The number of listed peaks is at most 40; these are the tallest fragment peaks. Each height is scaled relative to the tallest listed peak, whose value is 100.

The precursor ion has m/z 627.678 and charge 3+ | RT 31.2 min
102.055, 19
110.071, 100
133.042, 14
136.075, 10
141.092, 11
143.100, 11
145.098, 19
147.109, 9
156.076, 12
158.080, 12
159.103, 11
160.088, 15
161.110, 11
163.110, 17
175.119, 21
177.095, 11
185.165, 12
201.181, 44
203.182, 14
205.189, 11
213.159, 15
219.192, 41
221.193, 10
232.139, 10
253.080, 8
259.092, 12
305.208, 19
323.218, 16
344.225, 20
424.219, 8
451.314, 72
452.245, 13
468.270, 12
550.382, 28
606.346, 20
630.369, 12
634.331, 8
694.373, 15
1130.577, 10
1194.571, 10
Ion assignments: 451.31 is y1 | 550.38 is y2 | 344.23 is y3++ | 452.25 is b1 | 694.37 is b3 | 1194.57 is b7 | 630.37 is b3-CH4SO | 1130.58 is b7-CH4SO | 606.35 is parent-CH4SO+++ | 102.06 is Imm-E | 110.07 is Imm-H | 305.21 is intact tag
Ranking:
- (itraq8)-M(ox)LEIEEEHVK(itraq8) | confident
Mods: an iTRAQ 8-plex tag on the N-terminus, oxidation on M1 and an iTRAQ 8-plex tag on K10; Formula: C68[13C]14H137N19[15N]2O26S; Monoisotopic mass: 1880.0175 Da; Cleavages seen: 5 of 9; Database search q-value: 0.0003; Stretches of unproven order: L2-E3, I4-E7

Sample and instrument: Sample organism: Penaeus vannamei. The sample: material: hepatopancreas; treatment: white spot syndrome virus infection; time: 12 h post infection. The enzyme used for digestion was trypsin. The data come from Q Exactive HF.